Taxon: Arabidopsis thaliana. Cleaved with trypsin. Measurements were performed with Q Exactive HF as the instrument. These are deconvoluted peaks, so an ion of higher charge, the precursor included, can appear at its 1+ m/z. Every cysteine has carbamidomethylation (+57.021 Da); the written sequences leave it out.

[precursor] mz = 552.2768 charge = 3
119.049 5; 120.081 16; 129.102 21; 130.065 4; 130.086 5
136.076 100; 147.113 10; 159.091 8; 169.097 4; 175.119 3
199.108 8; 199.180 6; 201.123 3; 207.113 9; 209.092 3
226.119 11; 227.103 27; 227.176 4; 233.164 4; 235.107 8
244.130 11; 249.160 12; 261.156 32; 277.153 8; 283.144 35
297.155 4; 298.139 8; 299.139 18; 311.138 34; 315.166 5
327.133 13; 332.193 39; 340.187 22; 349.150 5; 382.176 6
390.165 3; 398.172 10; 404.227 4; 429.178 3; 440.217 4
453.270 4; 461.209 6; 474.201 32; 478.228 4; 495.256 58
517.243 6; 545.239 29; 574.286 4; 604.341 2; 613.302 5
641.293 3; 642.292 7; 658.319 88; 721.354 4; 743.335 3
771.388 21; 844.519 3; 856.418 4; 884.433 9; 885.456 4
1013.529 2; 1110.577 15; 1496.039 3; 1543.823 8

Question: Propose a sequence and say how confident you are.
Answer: YFYAPELLYYANK (confidence 99%)

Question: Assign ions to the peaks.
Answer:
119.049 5 unassigned; 120.081 16 imm F; 129.102 21 y1-H2O; 130.065 4 unassigned; 130.086 5 y1-NH3
136.076 100 imm Y; 147.113 10 y1; 159.091 8 unassigned; 169.097 4 internal-AP; 175.119 3 unassigned
199.108 8 internal-PE-CO; 199.180 6 internal-LL-CO; 201.123 3 unassigned; 207.113 9 internal-YA-CO; 209.092 3 internal-PE-H2O
226.119 11 unassigned; 227.103 27 internal-PE; 227.176 4 internal-LL; 233.164 4 unassigned; 235.107 8 internal-YA
244.130 11 y2-NH3; 249.160 12 internal-LY-CO; 261.156 32 y2; 277.153 8 internal-LY; 283.144 35 a2
297.155 4 unassigned; 298.139 8 internal-APE; 299.139 18 internal-YY-CO; 311.138 34 b2; 315.166 5 y3-NH3
327.133 13 internal-YY; 332.193 39 y3; 340.187 22 internal-PEL; 349.150 5 internal-YAN; 382.176 6 internal-FYA
390.165 3 unassigned; 398.172 10 internal-YYA; 404.227 4 unassigned; 429.178 3 unassigned; 440.217 4 internal-LYY
453.270 4 internal-PELL; 461.209 6 unassigned; 474.201 32 b3; 478.228 4 y4-NH3; 495.256 58 y4
517.243 6 a4; 545.239 29 b4; 574.286 4 unassigned; 604.341 2 unassigned; 613.302 5 unassigned
641.293 3 y5-NH3; 642.292 7 b5; 658.319 88 y5; 721.354 4 unassigned; 743.335 3 unassigned
771.388 21 unassigned; 844.519 3 unassigned; 856.418 4 unassigned; 884.433 9 unassigned; 885.456 4 unassigned
1013.529 2 y8; 1110.577 15 y9; 1496.039 3 unassigned; 1543.823 8 unassigned

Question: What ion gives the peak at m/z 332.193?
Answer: The m/z 332.193 peak is y3, meaning the last 3 residues (ANK), charge 1+.

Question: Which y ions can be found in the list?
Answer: y1, y2, y3, y4, y5, y8 and y9.

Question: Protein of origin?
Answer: Albumin (ALB, P02769, Bos taurus), residues 171 to 183.

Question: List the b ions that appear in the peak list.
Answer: b2, b3, b4 and b5.